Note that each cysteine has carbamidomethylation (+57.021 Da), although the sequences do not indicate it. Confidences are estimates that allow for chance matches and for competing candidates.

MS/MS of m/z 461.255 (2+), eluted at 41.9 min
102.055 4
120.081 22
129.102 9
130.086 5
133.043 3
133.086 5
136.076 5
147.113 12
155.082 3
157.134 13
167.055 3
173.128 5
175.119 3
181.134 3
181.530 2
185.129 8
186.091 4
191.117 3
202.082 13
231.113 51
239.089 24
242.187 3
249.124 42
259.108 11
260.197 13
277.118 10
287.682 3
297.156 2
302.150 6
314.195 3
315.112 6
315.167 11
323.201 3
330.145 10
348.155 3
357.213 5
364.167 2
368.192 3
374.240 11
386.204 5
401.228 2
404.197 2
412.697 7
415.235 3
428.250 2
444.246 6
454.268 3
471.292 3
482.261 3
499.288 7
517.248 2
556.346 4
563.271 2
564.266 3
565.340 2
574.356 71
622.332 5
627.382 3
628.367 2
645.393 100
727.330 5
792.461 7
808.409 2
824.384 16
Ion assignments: 147.11: y1; 260.20: y2; 374.24: y3; 574.36: y5; 287.68: y5++; 645.39: y6; 323.20: y6++; 792.46: y7; 277.12: b2; 348.16: b3; 129.10: y1-H2O; 130.09: y1-NH3; 242.19: y2-H2O; 357.21: y3-NH3; 444.25: y4-NH3; 556.35: y5-H2O; 627.38: y6-H2O; 628.37: y6-NH3; 314.20: y6-H2O++; 259.11: b2-H2O; 330.15: b3-H2O; 102.06: a1; 249.12: a2; 157.13: AL-CO internal; 185.13: AL internal; 202.08: SN internal; 297.16: LSN-H2O internal; 315.17: LSN internal; 386.20: ALSN internal; 428.25: LSNL internal; 120.08: imm F
Match: EFALSNLK
Match probability: 0.99
Mods: none; Chemical formula: C42H68N10O13; Theoretical neutral mass: 920.4967 Da; Taxon: Homo sapiens; Order not shown by the fragments: L4-S5

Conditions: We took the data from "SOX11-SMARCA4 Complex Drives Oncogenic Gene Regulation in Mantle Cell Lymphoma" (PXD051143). The biological material was derived from Homo sapiens. The protein sample was treated with trypsin for digestion. MS instrument: Orbitrap Fusion Lumos | fragmentation: HCD.